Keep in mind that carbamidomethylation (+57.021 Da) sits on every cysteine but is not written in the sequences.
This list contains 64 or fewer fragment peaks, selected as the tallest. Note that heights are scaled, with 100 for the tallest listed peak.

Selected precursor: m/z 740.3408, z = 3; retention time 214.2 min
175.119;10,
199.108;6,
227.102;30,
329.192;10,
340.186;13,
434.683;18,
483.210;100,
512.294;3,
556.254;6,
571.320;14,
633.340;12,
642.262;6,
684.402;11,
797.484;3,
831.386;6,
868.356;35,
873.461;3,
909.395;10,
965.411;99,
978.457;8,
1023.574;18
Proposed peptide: QFPEITDFYLPPEGCSYR (prob. 0.90)
Molecular formula: C102H143N23O31S; Explained intensity: 79%; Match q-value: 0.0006; Order taken from the database: Q1-D7, Y9-L10, P12-E13, G14-Y17
Labelled peaks: y1 (175.119) | PE-CO internal (199.108) | PE internal (227.102) | PEI internal (340.186) | y7²⁺ (434.683) | y8²⁺ (483.210) | y5 (642.262) | b7 (831.386) | y7 (868.356) | y8 (965.411) | b8 (978.457)

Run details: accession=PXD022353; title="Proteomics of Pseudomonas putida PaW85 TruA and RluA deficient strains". Species sampled: Pseudomonas putida KT2440. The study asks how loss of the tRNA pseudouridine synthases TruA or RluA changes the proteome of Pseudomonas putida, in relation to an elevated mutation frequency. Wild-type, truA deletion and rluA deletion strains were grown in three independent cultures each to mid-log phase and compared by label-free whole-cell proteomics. The sample: strain: PaW85 (KT2440 isogenic); material: whole cells; genotype: rluA deletion; medium: M9 glucose + casamino acids; time: mid-log phase. Proteins were subjected to digestion with trypsin. Acquisition instrument: LTQ Orbitrap XL.